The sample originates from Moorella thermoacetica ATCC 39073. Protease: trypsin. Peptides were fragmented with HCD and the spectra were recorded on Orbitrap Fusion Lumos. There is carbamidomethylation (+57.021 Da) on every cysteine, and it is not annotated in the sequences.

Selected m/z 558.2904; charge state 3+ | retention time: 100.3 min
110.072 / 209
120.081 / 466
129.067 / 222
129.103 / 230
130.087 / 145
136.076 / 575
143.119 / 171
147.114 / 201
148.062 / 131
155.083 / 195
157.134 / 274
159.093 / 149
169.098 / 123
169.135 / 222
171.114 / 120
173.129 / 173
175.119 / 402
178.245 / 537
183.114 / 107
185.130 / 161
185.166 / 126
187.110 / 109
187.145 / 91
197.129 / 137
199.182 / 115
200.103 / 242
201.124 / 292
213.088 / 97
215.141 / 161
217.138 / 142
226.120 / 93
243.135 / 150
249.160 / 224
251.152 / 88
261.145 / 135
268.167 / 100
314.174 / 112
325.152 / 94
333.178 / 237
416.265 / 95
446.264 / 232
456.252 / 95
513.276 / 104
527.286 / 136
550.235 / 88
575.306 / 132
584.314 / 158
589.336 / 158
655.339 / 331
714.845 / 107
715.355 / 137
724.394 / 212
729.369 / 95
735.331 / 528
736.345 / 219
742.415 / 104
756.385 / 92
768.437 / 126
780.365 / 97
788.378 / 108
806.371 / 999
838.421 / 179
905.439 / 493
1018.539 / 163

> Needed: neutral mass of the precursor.
In daltons, 1671.849, from (m/z − 1.00728) × 3.

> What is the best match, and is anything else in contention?
GAAIEAAALVACELGEK (99%)

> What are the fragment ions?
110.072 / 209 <?>
120.081 / 466 <?>
129.067 / 222 <b2>
129.103 / 230 <y1-H2O>
130.087 / 145 <y1-NH3>
136.076 / 575 <?>
143.119 / 171 <?>
147.114 / 201 <y1>
148.062 / 131 <?>
155.083 / 195 <?>
157.134 / 274 <?>
159.093 / 149 <?>
169.098 / 123 <?>
169.135 / 222 <?>
171.114 / 120 <?>
173.129 / 173 <?>
175.119 / 402 <?>
178.245 / 537 <?>
183.114 / 107 <?>
185.130 / 161 <?>
185.166 / 126 <?>
187.110 / 109 <?>
187.145 / 91 <?>
197.129 / 137 <?>
199.182 / 115 <?>
200.103 / 242 <b3>
201.124 / 292 <?>
213.088 / 97 <?>
215.141 / 161 <?>
217.138 / 142 <?>
226.120 / 93 <?>
243.135 / 150 <?>
249.160 / 224 <?>
251.152 / 88 <?>
261.145 / 135 <?>
268.167 / 100 <?>
314.174 / 112 <int AIE>
325.152 / 94 <?>
333.178 / 237 <y3>
416.265 / 95 <?>
446.264 / 232 <y4>
456.252 / 95 <?>
513.276 / 104 <b6>
527.286 / 136 <?>
550.235 / 88 <?>
575.306 / 132 <y5>
584.314 / 158 <b7>
589.336 / 158 <?>
655.339 / 331 <b8>
714.845 / 107 <?>
715.355 / 137 <?>
724.394 / 212 <?>
729.369 / 95 <?>
735.331 / 528 <y6>
736.345 / 219 <?>
742.415 / 104 <?>
756.385 / 92 <?>
768.437 / 126 <b9>
780.365 / 97 <?>
788.378 / 108 <y7-H2O>
806.371 / 999 <y7>
838.421 / 179 <?>
905.439 / 493 <y8>
1018.539 / 163 <y9>

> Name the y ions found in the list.
y1, y3, y4, y5, y6, y7, y8 and y9.

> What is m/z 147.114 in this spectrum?
That peak, m/z 147.114, is y1: the last residue (K), charge 1+.

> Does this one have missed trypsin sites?
Zero missed sites.

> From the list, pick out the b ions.
b2, b3, b6, b7, b8 and b9.